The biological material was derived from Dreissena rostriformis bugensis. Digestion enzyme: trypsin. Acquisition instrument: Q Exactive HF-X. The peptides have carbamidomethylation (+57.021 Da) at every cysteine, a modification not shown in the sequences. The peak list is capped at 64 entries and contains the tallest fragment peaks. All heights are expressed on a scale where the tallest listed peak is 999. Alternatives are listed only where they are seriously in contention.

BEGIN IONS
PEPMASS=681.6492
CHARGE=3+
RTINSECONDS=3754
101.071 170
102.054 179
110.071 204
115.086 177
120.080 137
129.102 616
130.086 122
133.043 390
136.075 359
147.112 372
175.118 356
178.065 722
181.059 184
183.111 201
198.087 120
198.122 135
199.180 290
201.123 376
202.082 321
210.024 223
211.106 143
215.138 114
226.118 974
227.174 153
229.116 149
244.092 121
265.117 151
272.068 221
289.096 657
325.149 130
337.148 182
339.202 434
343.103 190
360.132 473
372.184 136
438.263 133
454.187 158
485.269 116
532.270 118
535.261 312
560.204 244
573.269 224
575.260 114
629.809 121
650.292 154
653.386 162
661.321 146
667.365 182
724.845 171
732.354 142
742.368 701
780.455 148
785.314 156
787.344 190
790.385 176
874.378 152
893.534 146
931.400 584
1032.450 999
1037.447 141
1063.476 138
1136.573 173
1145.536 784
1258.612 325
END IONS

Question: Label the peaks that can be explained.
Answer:
Q immonium 101.071
E immonium 102.054
H immonium 110.071
a1 133.043
y1 175.118
internal-TV-18 183.111
internal-PQ-28 198.122
internal-IL-28 199.180
internal-TV 201.123
internal-LT 215.138
internal-PQ 226.118
internal-IL 227.174
b2-17 272.068
b2 289.096
internal-PQI 339.202
b3-17 343.103
b3 360.132
y4 535.261
b5 560.204
y10^2 573.269
y11^2 629.809
y5 650.292
y13^2 742.368
b7 785.314
y6 787.344
y7 874.378
y8 931.400
y9 1032.450
y10 1145.536
y11 1258.612

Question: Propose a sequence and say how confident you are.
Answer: CQAAEPQILTGSHDCTVR [very strong, 99%]

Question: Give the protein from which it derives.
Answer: Pleiotropic regulator 1 (DPMN_106487, A0A9D4K584, Dreissena polymorpha), residues 278 to 295.

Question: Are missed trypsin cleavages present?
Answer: The peptide contains none.

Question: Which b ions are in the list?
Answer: b2, b3, b5 and b7.

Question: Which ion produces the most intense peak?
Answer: The peak at m/z 1032.450 belongs to y9, i.e. the last 9 residues (TGSHDCTVR), charge 1+.